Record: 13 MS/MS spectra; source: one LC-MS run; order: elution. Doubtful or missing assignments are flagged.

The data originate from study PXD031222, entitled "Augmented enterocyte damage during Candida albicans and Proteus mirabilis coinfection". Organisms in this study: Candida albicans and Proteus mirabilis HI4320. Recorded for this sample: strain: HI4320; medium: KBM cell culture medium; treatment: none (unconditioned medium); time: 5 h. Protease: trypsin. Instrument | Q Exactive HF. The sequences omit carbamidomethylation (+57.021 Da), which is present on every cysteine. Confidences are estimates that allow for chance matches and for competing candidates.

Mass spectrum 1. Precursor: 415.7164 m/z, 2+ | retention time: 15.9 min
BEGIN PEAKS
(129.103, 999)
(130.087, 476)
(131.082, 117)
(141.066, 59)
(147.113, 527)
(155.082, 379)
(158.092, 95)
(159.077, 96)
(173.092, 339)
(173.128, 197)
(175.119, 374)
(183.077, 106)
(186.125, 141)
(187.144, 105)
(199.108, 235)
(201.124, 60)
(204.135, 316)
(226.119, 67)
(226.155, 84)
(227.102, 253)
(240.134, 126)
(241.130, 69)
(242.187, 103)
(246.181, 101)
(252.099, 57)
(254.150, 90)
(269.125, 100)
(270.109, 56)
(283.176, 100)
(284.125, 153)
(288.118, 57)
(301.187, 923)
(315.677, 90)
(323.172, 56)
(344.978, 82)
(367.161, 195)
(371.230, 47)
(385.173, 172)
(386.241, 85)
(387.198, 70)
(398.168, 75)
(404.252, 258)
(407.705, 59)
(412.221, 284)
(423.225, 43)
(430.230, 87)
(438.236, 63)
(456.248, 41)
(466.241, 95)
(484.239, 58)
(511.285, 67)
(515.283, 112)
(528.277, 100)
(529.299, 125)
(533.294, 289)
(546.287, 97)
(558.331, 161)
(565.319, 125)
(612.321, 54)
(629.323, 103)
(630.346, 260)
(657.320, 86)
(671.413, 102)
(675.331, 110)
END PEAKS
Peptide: EAPEGTVK
Confidence: good, 90%
Molecular formula: C35H59N9O14; Calculated monoisotopic mass: 829.4181 Da; Precursor error: +0.1 ppm
Annotated peaks:
* 147.11 = y1
* 246.18 = y2
* 404.25 = y4
* 533.29 = y5
* 630.35 = y6
* 315.68 = y6++
* 129.10 = y1-H2O
* 130.09 = y1-NH3
* 386.24 = y4-H2O
* 515.28 = y5-H2O
* 183.08 = b2-H2O
* 173.09 = a2
* 270.11 = int. EGT-H2O
* 284.13 = int. PEG
* 288.12 = int. EGT
* 385.17 = int. PEGT
* 484.24 = int. PEGTV

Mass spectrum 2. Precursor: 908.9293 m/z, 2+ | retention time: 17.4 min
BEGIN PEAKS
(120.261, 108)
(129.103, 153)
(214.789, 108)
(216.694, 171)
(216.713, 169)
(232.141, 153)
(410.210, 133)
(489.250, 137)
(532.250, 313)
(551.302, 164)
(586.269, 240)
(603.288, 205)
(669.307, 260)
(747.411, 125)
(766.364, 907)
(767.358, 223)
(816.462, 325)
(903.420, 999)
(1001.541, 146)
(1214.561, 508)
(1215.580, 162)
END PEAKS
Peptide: no peptide assigned

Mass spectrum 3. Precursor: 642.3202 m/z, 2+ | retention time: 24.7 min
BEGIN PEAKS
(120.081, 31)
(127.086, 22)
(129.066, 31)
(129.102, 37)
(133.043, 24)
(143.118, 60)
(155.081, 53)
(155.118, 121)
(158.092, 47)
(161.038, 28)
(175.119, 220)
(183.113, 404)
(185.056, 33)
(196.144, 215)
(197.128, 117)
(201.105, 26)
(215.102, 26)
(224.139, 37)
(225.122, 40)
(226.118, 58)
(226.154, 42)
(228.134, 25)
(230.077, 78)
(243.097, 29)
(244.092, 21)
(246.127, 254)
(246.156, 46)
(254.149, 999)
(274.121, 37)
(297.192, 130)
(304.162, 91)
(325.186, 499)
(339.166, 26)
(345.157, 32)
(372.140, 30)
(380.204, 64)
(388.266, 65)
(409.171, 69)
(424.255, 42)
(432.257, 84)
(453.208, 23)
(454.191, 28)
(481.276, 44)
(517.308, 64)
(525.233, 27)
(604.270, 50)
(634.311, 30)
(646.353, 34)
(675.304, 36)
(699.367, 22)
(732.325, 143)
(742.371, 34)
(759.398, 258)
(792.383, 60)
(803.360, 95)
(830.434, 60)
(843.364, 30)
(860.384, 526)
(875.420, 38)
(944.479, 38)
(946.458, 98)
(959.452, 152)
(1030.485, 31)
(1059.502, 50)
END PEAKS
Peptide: no peptide assigned

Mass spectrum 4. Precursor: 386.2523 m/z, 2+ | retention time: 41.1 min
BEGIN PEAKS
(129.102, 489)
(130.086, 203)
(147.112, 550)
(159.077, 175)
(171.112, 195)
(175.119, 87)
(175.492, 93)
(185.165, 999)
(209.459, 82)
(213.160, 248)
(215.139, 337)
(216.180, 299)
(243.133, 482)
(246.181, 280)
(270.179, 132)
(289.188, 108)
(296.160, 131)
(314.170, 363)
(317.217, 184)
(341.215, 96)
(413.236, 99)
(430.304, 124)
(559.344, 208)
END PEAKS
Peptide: VIEIAVK
Confidence: good, 90%
Molecular formula: C36H66N8O10; Calculated monoisotopic mass: 770.4902 Da; Precursor error: -0.2 ppm
Annotated peaks:
* 147.11 = y1
* 246.18 = y2
* 317.22 = y3
* 430.30 = y4
* 559.34 = y5
* 213.16 = b2
* 129.10 = y1-H2O
* 130.09 = y1-NH3
* 185.17 = a2
* 171.11 = int. AV
* 215.14 = int. IE-CO
* 243.13 = int. IE
* 296.16 = int. EIA-H2O
* 314.17 = int. EIA
* 413.24 = int. EIAV

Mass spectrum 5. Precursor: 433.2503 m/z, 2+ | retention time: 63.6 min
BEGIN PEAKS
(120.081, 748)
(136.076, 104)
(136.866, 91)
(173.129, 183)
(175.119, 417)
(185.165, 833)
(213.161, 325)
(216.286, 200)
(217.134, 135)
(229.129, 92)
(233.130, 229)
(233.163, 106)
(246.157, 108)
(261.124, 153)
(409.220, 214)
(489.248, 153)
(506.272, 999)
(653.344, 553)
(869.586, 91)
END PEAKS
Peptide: no reliable match

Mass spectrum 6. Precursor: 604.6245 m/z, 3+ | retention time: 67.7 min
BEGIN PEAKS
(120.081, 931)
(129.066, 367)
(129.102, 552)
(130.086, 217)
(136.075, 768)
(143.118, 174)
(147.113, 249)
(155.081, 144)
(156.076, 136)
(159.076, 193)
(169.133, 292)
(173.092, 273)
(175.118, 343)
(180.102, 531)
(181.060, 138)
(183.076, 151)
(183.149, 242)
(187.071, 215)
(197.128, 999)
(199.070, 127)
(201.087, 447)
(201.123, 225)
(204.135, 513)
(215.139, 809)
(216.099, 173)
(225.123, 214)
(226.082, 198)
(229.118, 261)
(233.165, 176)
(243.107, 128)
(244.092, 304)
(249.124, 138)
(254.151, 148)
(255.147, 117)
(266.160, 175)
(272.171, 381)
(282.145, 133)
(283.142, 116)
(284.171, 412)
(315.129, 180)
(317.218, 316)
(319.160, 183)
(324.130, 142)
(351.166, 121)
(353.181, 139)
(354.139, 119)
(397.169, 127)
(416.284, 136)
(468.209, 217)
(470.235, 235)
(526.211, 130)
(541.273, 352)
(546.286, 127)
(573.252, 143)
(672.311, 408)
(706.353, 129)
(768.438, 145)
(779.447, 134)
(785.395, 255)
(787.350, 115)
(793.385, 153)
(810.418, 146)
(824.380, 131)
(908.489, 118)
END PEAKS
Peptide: EIQDAVENQLMAGEHK
Confidence: good, 90%
Molecular formula: C75H122N22O28S; Calculated monoisotopic mass: 1810.8520 Da; Precursor error: -0.2 ppm
Annotated peaks:
* 147.11 = y1
* 284.17 = y2
* 470.24 = y4
* 541.27 = y5
* 672.31 = y6
* 785.40 = y7
* 129.10 = y1-H2O
* 130.09 = y1-NH3
* 266.16 = y2-H2O
* 225.12 = b2-H2O
* 353.18 = b3-H2O
* 468.21 = b4-H2O
* 824.38 = b15-H2O++
* 215.14 = a2
* 315.13 = int. QDA
* 324.13 = int. GEH

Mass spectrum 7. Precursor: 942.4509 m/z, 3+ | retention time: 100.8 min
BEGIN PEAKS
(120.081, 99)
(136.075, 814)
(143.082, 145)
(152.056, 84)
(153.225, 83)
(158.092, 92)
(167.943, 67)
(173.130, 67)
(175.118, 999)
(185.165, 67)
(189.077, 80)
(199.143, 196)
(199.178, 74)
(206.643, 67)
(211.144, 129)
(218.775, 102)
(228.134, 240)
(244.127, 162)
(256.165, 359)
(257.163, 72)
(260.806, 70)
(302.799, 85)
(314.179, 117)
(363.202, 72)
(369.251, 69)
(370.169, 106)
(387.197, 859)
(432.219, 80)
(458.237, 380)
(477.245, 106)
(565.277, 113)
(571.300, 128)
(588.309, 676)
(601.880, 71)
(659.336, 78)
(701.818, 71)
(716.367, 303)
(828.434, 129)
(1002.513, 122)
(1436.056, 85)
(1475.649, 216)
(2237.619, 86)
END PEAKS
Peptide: no reliable match

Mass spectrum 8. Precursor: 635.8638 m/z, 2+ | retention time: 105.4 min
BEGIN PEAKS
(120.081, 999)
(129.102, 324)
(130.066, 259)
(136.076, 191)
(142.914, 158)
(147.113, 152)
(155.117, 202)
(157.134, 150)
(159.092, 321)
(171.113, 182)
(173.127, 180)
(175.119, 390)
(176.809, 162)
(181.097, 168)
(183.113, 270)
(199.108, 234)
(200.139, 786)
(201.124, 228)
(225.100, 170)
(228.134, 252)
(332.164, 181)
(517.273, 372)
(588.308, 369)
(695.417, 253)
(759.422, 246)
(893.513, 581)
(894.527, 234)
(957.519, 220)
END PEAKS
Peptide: none found

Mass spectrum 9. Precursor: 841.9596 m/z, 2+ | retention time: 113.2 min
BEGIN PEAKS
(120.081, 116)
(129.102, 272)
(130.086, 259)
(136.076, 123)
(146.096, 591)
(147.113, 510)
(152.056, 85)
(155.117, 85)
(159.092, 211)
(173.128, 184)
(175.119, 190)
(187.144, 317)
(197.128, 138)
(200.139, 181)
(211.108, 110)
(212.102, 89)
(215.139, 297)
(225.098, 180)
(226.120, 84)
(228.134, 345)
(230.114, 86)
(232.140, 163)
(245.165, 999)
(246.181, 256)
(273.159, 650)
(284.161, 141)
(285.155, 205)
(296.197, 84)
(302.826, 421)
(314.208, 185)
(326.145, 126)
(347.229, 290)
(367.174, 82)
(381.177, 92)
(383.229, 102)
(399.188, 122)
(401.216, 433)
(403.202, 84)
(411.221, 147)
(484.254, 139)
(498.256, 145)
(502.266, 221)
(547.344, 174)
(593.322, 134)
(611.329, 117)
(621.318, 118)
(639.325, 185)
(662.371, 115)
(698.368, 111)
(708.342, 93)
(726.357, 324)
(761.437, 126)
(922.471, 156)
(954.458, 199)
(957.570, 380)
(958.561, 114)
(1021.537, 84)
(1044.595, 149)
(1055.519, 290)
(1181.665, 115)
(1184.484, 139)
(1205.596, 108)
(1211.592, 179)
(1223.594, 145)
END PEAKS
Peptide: none found

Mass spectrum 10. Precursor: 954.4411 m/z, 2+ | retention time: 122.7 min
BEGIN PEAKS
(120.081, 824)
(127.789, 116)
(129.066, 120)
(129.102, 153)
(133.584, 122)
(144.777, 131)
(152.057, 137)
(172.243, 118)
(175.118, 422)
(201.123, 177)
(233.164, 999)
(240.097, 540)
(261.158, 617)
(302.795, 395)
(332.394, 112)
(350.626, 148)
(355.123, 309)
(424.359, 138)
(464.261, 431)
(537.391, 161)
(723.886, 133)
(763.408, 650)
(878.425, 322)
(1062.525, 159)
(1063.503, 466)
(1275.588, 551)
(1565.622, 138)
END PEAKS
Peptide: unassigned

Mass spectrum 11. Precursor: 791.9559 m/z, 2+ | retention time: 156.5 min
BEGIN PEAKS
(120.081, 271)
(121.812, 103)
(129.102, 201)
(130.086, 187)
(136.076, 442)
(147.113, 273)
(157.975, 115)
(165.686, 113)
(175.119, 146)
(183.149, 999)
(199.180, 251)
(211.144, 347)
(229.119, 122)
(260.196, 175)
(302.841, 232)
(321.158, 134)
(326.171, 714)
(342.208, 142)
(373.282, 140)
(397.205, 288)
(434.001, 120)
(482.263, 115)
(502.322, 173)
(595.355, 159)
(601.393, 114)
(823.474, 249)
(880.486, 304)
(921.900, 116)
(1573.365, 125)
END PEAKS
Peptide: no reliable match

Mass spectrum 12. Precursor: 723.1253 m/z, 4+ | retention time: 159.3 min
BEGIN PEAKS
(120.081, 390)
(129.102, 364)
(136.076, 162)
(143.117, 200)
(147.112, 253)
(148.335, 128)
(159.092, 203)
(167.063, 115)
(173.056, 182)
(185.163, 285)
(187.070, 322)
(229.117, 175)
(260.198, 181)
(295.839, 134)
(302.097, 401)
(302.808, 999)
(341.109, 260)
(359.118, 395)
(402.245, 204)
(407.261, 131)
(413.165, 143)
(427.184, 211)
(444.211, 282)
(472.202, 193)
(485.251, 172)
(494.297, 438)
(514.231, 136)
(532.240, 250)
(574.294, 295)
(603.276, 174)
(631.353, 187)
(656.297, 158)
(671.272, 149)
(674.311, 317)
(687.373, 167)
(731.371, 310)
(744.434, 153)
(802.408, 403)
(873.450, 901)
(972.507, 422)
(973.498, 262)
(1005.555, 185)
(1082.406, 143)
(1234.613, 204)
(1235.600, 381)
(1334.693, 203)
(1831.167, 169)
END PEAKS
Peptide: not identified

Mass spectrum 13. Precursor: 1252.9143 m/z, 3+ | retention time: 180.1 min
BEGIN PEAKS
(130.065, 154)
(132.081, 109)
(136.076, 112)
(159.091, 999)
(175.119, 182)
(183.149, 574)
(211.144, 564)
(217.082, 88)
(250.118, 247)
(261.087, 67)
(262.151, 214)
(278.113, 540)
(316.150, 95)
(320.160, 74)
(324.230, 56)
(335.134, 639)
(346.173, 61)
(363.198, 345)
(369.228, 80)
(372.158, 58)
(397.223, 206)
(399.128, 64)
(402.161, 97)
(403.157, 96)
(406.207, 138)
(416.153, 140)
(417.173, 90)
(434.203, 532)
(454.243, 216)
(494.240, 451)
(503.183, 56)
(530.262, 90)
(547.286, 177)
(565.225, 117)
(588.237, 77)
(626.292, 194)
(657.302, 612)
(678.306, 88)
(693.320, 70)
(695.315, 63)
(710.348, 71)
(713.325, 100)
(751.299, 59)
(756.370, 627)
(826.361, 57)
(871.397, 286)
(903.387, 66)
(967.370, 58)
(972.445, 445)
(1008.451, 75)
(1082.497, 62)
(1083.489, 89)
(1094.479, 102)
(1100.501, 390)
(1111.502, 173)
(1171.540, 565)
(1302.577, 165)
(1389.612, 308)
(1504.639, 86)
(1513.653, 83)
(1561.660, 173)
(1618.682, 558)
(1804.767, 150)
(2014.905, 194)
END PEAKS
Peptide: unassigned
Seems to contain ions of: NYGVIYDTNAWTDVLPLWGGDSM[+15.9949]AQTDVYMTSR, 3+, precursor 1252.57. Ions: y1 175.12, y2 262.15, b2 278.11, b3 335.13, y3 363.20, b4 434.20, y4 494.24, b5 547.29, y5 657.30, b6 710.35, y6 756.37, y7 871.40, y8 972.45, y9 1100.50, b10 1111.50, y10 1171.54, b13 1513.65